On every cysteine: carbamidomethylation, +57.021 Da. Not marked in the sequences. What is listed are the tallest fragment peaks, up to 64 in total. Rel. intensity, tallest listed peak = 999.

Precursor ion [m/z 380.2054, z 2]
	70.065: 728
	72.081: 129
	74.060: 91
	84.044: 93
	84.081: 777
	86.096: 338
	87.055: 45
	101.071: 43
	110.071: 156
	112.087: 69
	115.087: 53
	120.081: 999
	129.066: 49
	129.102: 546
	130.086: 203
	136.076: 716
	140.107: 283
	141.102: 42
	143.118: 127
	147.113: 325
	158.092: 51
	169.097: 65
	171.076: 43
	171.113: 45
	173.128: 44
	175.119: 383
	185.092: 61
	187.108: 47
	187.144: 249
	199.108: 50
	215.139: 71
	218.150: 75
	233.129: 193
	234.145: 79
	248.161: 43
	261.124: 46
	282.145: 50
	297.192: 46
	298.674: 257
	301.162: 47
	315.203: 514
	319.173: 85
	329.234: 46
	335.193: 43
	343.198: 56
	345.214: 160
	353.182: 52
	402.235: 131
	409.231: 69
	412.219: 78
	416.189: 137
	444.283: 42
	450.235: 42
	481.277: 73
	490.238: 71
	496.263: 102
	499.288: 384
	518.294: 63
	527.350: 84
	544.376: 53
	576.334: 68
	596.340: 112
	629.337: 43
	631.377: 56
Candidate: YPPSPAK (0.99)
Chemical formula: C36H54N8O10
Monoisotopic mass: 758.3963 Da
Mass error: -0.1 ppm
Explained intensity: 51%
Bonds covered: 6 of 6
Precursor neutral mass: 758.396 Da
Stretches of unproven order: none
Peak labels:
- 70.065: imm. P
- 84.081: imm. K-NH3
- 129.102: y1-H2O
- 130.086: y1-NH3
- 136.076: imm. Y
- 147.113: y1
- 218.150: y2
- 233.129: a2
- 261.124: b2
- 282.145: int. PPS
- 297.192: y3-H2O
- 298.674: y6 2+
- 315.203: y3
- 353.182: int. PSPA
- 402.235: y4
- 450.235: int. PPSPA
- 481.277: y5-H2O
- 499.288: y5
- 596.340: y6

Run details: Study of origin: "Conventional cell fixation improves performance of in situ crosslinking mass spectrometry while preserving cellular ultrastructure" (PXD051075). Species in the dataset: Escherichia coli and Homo sapiens. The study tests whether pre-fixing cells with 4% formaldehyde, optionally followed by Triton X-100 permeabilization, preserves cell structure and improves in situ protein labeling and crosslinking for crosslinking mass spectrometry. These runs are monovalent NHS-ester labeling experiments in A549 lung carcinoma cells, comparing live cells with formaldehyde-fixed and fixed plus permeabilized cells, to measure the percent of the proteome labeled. Experimental condition: strain: A549; material: cells; treatment: no fixation; dose: 1 mM labeling reagent; time: 30 min labeling; medium: Ham's F-12K with 10% FBS. Peptides were produced with trypsin as the protease. Instrument used: Orbitrap Eclipse. Fragmentation used: HCD.